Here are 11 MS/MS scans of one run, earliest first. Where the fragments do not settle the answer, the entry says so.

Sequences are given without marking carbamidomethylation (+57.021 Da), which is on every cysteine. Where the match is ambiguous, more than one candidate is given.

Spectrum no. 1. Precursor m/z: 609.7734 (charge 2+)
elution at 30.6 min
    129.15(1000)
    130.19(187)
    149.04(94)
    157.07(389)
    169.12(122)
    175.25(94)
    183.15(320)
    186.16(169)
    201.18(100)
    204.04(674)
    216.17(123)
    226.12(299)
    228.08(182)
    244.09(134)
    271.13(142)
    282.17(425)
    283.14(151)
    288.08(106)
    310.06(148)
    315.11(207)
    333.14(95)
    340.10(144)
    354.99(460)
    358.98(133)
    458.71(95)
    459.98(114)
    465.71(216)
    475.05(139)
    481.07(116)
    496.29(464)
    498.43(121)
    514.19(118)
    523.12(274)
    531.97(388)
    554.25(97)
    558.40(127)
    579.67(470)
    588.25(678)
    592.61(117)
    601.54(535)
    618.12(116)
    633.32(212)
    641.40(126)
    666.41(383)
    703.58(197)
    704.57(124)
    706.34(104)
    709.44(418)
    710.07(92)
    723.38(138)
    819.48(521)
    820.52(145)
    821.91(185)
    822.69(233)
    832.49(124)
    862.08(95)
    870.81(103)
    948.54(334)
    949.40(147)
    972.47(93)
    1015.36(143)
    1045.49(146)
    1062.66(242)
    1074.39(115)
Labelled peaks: 204.04 = y2 +GK | 333.14 = y3 +E | 496.29 = y4 +Y | 633.32 = y5 +H | 819.48 = y7 +DA | 948.54 = y8 +E | 1062.66 = y9 +N | 531.97 = y9(2+) | 157.07 = b1 +(+43.01)-L | 271.13 = b2 +N | 723.38 = b6 | 1015.36 = b8 +YE | 186.16 = y2-H2O | 315.11 = y3-H2O | 1045.49 = y9-NH3 | 706.34 = b6-NH3 | 129.15 = a1 | 820.52 = y7 13C | 949.40 = y8 13C
Ranked matches:
- (+43.01)-LNEDAHYEGK | fairly high, 85%
- none of these | very low, 15%
PTMs: carbamylation on the N-terminus; Error: +0.8 ppm; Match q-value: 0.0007

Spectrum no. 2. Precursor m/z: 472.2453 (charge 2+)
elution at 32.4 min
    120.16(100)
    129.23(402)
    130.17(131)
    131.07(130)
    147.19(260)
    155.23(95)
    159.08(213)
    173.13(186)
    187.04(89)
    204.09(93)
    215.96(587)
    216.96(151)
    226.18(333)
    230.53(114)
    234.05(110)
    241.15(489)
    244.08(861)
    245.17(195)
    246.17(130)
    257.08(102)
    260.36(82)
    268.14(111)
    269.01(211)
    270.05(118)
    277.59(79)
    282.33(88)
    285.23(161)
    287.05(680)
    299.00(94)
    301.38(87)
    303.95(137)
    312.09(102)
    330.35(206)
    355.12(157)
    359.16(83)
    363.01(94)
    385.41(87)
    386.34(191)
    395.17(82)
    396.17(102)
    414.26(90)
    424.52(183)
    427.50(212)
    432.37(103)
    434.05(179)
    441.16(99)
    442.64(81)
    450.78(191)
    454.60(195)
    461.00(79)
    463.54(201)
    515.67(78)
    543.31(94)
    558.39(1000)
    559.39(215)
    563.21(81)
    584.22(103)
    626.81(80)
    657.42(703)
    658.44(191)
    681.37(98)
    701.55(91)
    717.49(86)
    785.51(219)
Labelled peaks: 147.19 = y1 +K | 244.08 = y2 +P | 558.39 = y5 +SVQ | 657.42 = y6 +V | 785.51 = y8 +GA | 159.08 = b1 +(+43.01)-D | 215.96 = b2 +G | 287.05 = b3 +A | 129.23 = y1-H2O | 226.18 = y2-H2O | 463.54 = parent-H2O(2+) | 559.39 = y5 13C | 658.44 = y6 13C
Ranked matches:
- (+43.01)-DGAVSVQPK | fairly high, 85%
- none of these | very low, 15%
PTMs: carbamylation on the N-terminus; Error: -1.1 ppm; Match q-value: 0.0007

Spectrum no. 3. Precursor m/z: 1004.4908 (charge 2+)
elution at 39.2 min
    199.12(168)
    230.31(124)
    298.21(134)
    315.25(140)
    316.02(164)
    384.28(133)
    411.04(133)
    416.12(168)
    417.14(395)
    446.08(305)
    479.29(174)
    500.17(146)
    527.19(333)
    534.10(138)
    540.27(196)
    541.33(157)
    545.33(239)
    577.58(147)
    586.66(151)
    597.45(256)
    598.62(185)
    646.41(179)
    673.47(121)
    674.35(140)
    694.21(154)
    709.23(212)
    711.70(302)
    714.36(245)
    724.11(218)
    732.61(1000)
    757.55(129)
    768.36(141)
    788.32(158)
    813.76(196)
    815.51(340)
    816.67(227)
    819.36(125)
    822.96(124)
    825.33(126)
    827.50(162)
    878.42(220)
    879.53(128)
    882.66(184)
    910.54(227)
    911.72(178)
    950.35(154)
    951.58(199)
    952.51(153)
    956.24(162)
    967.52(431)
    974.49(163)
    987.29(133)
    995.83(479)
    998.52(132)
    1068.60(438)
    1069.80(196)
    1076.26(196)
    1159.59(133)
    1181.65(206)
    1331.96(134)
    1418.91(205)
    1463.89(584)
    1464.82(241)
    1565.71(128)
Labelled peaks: 540.27 = y5 | 597.45 = y6 +G | 910.54 = y9 +PTN(+0.98) | 967.52 = y10 +G | 1068.60 = y11 +T | 1181.65 = y12 +L | 1463.89 = y15 +PGQ | 732.61 = y15(2+) | 417.14 = b4 | 545.33 = b5 +Q | 827.50 = b8 +PGQ | 1565.71 = b16 | 298.21 = b3-H2O | 527.19 = b5-H2O | 995.83 = parent-H2O(2+) | 1464.82 = y15 13C
Ranked matches:
- VTDTQPGQLTGPTN(+0.98)GPNGPR | medium, 70%
- VTDTQPGQLTGPTNGPN(+0.98)GPR | very low, 15%
- none of these | very low, 15%
Positional isomers that this scan does not fully resolve.

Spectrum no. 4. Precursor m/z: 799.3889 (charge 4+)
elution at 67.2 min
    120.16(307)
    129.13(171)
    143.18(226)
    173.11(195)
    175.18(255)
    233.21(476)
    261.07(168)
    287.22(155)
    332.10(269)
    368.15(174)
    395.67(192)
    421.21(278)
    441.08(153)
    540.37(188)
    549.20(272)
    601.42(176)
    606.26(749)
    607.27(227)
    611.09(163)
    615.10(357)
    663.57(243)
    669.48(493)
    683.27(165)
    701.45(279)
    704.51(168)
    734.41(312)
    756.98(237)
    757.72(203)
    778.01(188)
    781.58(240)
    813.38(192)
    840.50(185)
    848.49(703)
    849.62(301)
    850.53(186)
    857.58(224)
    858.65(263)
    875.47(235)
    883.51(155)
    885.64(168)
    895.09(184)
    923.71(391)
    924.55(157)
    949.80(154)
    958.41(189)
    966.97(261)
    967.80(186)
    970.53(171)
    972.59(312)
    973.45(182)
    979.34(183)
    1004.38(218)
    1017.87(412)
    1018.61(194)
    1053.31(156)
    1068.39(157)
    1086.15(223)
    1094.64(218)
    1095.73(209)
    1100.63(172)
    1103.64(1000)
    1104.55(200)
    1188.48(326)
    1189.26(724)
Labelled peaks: 175.18 = y1 +R | 421.21 = y3 +MD | 549.20 = y4 +Q | 606.26 = y5 +G | 734.41 = y6 +Q | 848.49 = y7 +N | 756.98 = y13(2+) | 895.09 = y15(2+) +LY | 923.71 = y16(2+) +G | 966.97 = y17(2+) +S | 1017.87 = y18(2+) +T | 1103.64 = y20(2+) +GD | 1188.48 = y22(2+) +GL | 261.07 = b2 +LF | 332.10 = b3 +A | 875.47 = b9 | 1053.31 = b21(2+) | 1094.64 = y20-H2O(2+) | 701.45 = b7-H2O | 970.53 = b10-H2O | 233.21 = a2 | 120.16 = Imm-F | 607.27 = y5 13C | 849.62 = y7 13C
Ranked matches:
- LFATANTVGLGDTSGLYHGTQQINQGQMDR isolated at M+1 | fairly high, 90%
PTMs: none

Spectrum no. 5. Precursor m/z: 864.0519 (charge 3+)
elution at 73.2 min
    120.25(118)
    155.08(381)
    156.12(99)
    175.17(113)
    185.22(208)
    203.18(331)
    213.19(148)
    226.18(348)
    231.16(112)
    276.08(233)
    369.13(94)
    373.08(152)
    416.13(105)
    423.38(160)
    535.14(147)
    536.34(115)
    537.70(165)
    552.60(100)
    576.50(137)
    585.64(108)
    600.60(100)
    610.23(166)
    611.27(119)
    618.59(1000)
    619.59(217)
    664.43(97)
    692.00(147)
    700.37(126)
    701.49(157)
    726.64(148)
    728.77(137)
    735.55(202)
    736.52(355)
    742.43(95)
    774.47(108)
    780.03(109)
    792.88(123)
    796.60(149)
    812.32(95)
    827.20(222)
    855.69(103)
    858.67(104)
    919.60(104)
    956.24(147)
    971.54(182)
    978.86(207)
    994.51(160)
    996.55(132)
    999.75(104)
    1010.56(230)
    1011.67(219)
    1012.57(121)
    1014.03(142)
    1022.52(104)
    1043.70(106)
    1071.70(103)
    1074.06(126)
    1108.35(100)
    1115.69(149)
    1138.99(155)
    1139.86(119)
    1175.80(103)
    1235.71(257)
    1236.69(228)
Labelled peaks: 175.17 = y1 +R | 774.47 = b9 | 736.52 = b15(2+) | 185.22 = b4(2+) or y3(2+) | 369.13 = y3 or b4
Ranked matches:
- HGSSSGSSSRYGQHGSGSRQ(+0.98)SSGHGR isolated at M+2 | very low, 25%
- HGSSSGSSSRYGQ(+0.98)HGSGSRQSSGHGR isolated at M+2 | very low, 10%
- none of these | medium, 65%

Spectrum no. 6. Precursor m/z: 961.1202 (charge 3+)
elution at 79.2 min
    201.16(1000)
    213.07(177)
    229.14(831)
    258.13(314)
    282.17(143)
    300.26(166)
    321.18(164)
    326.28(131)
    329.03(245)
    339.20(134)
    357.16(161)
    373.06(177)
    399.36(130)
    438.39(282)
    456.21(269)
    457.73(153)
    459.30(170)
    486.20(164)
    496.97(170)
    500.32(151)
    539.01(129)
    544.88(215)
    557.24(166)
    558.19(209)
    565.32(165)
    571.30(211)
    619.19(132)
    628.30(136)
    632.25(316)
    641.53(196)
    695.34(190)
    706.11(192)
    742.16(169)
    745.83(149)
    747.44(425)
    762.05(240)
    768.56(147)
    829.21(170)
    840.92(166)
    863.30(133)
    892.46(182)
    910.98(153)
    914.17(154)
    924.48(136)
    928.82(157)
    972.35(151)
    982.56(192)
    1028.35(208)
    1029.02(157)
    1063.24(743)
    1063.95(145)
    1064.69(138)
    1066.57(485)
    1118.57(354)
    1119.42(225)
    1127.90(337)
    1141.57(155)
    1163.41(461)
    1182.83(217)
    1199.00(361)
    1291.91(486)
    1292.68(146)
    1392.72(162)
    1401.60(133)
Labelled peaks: 456.21 = y4 | 1066.57 = y11 | 706.11 = y14(2+) +NDN(+0.98) | 1063.24 = y21(2+) | 1127.90 = y22(2+) +E | 1163.41 = y23(2+) +A | 1199.00 = y24(2+) +A | 1291.91 = y26(2+) +GE | 229.14 = b2 +DI | 300.26 = b3 +A | 357.16 = b4 +G | 486.20 = b5 +E | 557.24 = b6 +A | 628.30 = b7 +A | 1118.57 = y22-H2O(2+) | 282.17 = b3-H2O | 339.20 = b4-H2O | 201.16 = a2
Ranked matches:
- DIAGEAAEGLVCDVANDN(+0.98)GGGQVVLSGHR | very low, 35%
- none of these | medium, 65%

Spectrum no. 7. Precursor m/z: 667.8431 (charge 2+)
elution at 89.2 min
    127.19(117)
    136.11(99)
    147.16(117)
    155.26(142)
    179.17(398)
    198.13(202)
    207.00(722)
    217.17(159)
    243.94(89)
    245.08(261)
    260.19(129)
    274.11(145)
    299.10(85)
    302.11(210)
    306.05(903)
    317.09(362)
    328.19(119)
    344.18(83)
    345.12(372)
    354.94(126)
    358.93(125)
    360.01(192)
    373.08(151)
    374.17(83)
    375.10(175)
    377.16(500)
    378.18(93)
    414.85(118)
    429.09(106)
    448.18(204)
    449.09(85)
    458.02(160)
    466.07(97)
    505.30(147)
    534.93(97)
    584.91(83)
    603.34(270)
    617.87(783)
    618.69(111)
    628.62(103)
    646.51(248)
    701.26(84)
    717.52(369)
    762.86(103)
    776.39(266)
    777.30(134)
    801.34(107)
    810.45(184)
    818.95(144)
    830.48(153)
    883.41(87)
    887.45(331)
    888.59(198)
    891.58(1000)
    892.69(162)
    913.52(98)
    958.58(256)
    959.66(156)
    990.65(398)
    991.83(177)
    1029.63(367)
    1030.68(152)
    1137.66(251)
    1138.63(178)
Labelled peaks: 147.16 = y1 +K | 260.19 = y2 +L | 375.10 = y3 +D | 603.34 = y5 +PM | 717.52 = y6 +N | 830.48 = y7 +I | 887.45 = y8 +G | 958.58 = y9 +A | 1029.63 = y10 +A | 207.00 = b1 +(+43.01)-Y | 306.05 = b2 +V | 377.16 = b3 +A | 448.18 = b4 +A | 505.30 = b5 +G | 179.17 = a1 | 136.11 = Imm-Y | 378.18 = b3 13C | 449.09 = b4 13C | 888.59 = y8 13C | 959.66 = y9 13C | 1030.68 = y10 13C
Ranked matches:
- (+43.01)-YVAAGINPMDLK | fairly high, 90%
PTMs: carbamylation on the N-terminus; Error: +1.2 ppm; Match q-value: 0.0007

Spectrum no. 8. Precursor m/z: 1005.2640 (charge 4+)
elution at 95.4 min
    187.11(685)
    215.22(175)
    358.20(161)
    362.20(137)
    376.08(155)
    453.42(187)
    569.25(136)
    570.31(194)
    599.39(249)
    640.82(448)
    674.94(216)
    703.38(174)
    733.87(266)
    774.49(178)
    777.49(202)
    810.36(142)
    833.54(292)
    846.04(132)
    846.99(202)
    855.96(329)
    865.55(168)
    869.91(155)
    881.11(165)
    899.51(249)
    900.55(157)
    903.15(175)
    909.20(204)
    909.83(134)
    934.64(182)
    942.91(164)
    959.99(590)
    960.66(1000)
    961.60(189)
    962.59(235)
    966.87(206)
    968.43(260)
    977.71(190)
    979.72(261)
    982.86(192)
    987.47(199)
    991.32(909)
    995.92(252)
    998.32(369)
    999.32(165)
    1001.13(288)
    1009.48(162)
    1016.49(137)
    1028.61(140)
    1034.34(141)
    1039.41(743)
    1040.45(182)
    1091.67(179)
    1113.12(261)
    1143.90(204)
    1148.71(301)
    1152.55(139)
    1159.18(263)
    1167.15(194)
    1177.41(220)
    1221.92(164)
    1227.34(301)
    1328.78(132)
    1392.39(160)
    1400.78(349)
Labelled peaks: 960.66 = y8 | 1328.78 = y12 | 833.54 = y15(2+) +AEH | 959.99 = y18(2+) +PGV | 1039.41 = y20(2+) +GT | 1227.34 = y23(2+) +NDF | 1034.34 = y30(3+) | 215.22 = b2 +TI | 599.39 = y5-NH3 | 899.51 = b8-H2O | 187.11 = a2 | 900.55 = b8-H2O 13C | 961.60 = y8 13C
Ranked matches:
- TIPYDTLIMAVGSTTNDFGTPGVAEHAIALDTKEQALR isolated at M+1 | fairly high, 85%
- none of these | very low, 15%
PTMs: none

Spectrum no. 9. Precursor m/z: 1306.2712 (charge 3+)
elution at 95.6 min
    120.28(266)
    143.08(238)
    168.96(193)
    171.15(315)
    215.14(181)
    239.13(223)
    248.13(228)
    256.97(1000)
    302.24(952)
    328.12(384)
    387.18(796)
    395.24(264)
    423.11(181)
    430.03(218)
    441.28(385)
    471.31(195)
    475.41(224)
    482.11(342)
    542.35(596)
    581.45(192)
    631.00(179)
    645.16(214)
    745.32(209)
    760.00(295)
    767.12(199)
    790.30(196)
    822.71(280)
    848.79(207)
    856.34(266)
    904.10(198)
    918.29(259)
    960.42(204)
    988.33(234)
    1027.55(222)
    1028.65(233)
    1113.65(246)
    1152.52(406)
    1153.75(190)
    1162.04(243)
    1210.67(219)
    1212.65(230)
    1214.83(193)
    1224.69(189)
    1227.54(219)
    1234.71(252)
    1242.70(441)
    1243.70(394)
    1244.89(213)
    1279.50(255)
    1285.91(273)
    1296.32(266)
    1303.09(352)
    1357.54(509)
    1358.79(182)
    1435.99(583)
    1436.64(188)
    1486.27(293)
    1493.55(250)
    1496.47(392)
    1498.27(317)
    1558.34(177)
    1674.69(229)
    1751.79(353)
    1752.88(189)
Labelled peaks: 248.13 = y2 +TK | 395.24 = y3 +F | 542.35 = y4 +F | 1113.65 = y9 | 1242.70 = y10 +E | 1357.54 = y11 +D | 1435.99 = y24(2+) | 1493.55 = y25(2+) +D | 171.15 = b2 +VA | 302.24 = b3 +M | 760.00 = b15(2+) | 1224.69 = y10-H2O | 1214.83 = b22-H2O(2+) | 143.08 = a2 | 1243.70 = y10 13C
Ranked matches:
- VAMLTTADQDGTLNSRPMWNNEIDENGDVWFFTK isolated at M+1 | very low, 35%
- VAMLTTADQDGTLNSRPMWNN(+0.98)EIDENGDVWFFTK | very low, 20%
- VAMLTTADQDGTLNSRPMWN(+0.98)NEIDENGDVWFFTK | very low, 20%
- none of these | very low, 25%

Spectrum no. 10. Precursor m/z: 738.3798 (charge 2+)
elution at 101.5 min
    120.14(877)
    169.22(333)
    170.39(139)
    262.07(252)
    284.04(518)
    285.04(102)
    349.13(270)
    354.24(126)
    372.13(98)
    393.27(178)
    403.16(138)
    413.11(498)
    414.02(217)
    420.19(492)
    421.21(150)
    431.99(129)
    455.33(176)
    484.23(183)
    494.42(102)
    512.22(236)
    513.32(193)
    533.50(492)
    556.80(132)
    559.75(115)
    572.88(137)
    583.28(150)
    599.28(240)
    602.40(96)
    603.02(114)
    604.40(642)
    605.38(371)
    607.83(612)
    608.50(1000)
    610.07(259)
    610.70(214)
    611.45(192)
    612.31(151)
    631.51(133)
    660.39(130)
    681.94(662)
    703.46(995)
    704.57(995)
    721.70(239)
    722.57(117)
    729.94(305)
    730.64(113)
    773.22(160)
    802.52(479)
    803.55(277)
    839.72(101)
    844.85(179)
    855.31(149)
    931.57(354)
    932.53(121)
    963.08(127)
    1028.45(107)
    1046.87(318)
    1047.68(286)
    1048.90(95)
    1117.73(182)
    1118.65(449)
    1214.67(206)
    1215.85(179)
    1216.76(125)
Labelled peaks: 349.13 = y3 +SSR | 420.19 = y4 +A | 533.50 = y5 +L | 604.40 = y6 +A | 703.46 = y7 +V | 802.52 = y8 +V | 931.57 = y9 +E | 1046.87 = y10 +D | 1117.73 = y11 +A | 607.83 = y12(2+) +P | 773.22 = b7 | 403.16 = y4-NH3 | 262.07 = b2 or y2 | 1214.67 = y12 or b12 | 120.14 = Imm-F | 421.21 = y4 13C | 803.55 = y8 13C | 932.53 = y9 13C
Ranked matches:
- (+43.01)-AFPADEVVALASSR | medium, 80%
- none of these | very low, 20%

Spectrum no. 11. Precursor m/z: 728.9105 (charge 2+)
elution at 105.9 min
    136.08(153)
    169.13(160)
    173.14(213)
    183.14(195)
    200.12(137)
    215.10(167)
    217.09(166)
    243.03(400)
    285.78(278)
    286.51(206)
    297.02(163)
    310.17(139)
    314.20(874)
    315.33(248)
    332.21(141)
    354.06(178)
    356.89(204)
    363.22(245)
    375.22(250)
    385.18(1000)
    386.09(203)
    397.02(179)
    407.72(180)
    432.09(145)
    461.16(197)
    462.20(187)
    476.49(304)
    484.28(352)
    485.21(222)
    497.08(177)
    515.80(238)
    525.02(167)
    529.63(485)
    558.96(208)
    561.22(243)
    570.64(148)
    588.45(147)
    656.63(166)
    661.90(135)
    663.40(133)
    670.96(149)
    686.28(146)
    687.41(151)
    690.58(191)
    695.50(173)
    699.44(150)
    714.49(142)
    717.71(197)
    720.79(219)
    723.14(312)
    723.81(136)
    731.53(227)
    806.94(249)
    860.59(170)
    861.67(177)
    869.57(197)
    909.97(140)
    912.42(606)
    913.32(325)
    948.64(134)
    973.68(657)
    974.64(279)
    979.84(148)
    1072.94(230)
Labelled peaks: 363.22 = y3 +STR | 476.49 = y4 +L | 731.53 = y7 +AAI | 860.59 = y8 +E | 973.68 = y9 +I | 243.03 = b2 +(+43.01)-AQ | 314.20 = b3 +A | 385.18 = b4 +A | 484.28 = b5 +V | 714.49 = y7-NH3 | 297.02 = b3-NH3 | 215.10 = a2 | 386.09 = b4 13C | 974.64 = y9 13C
Ranked matches:
- (+43.01)-AQAAVIEAAILSTR | fairly high, 90%
PTMs: carbamylation on the N-terminus; Error: +1.3 ppm; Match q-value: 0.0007

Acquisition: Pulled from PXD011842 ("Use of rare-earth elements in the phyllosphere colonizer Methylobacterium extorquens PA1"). The sample was prepared from Methylorubrum extorquens PA1. Conditions of this sample: strain: PA1; material: bacterial cells. Enzyme used for proteolysis: trypsin. Instrument used: Orbitrap Fusion. Fragmentation used: HCD. Fragment m/z values are accurate only to about 0.5.